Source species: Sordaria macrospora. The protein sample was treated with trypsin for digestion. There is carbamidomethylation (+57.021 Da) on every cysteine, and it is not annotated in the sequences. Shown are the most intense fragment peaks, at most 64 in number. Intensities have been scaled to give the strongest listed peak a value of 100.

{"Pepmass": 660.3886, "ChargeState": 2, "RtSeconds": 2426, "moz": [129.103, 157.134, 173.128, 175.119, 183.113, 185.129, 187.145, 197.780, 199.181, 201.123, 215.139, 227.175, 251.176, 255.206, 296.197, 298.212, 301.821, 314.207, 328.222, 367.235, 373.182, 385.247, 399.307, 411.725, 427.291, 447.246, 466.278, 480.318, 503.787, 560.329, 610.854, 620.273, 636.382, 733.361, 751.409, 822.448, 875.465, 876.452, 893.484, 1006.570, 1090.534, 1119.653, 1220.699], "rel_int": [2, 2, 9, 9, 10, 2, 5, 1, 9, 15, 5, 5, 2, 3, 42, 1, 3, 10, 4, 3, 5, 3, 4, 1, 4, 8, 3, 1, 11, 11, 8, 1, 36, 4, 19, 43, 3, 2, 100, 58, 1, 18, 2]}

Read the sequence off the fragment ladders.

Since the precursor at m/z 660.3886 has charge 2+, its neutral mass is 1318.763 Da.

Series: y; read from: C-terminus; start: water plus a proton (19.018):
y1 175.119: +156.101 = R
y3 466.278: +291.159 = tentatively K + Y, order unknown
y5 636.382: +170.104 = tentatively A + V, or G + L/I, order unknown
y6 751.409: +115.027 = D
y7 822.448: +71.039 = A
y8 893.484: +71.036 = A
y9 1006.570: +113.086 = L/I
y10 1119.653: +113.083 = L/I
y11 1220.699: +101.046 = T
Last y ion to whole peptide (MH+): 99.07 = V

b series read N-terminus first; origin at a proton (1.007):
b2 201.123: +200.116 = tentatively L/I + S, or T + V, order unknown
b3 314.207: +113.084 = L/I
b4 427.291: +113.084 = L/I

That gives VTLLAAD<gap 170.104><gap 291.159>R; these steps do not settle the rest. I and L are not distinguished.

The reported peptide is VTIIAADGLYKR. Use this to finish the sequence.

170.104: GL, 170.106 by calculation
291.159: YK, 291.158 by calculation
Whole peptide: calculated 1318.761 Da, measured 1318.763.

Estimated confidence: secure
Peak identities: 175.119 is y1 +R | 466.278 is y3 +YK | 636.382 is y5 +GL | 751.409 is y6 +D | 822.448 is y7 +A | 411.725 is y7^2 | 893.484 is y8 +A | 447.246 is y8^2 | 1006.570 is y9 +I | 503.787 is y9^2 | 1119.653 is y10 +I | 560.329 is y10^2 | 1220.699 is y11 +T | 610.854 is y11^2 | 201.123 is b2 +VT | 314.207 is b3 +I | 427.291 is b4 +I | 875.465 is y8-H2O | 876.452 is y8-NH3 | 183.113 is b2-H2O | 296.197 is b3-H2O | 480.318 is b5-H2O | 173.128 is a2 | 157.134 is int IA-CO | 185.129 is int IA | 187.145 is int TI-CO | 199.181 is int II-CO | 215.139 is int TI | 227.175 is int II | 298.212 is int IIA | 328.222 is int TII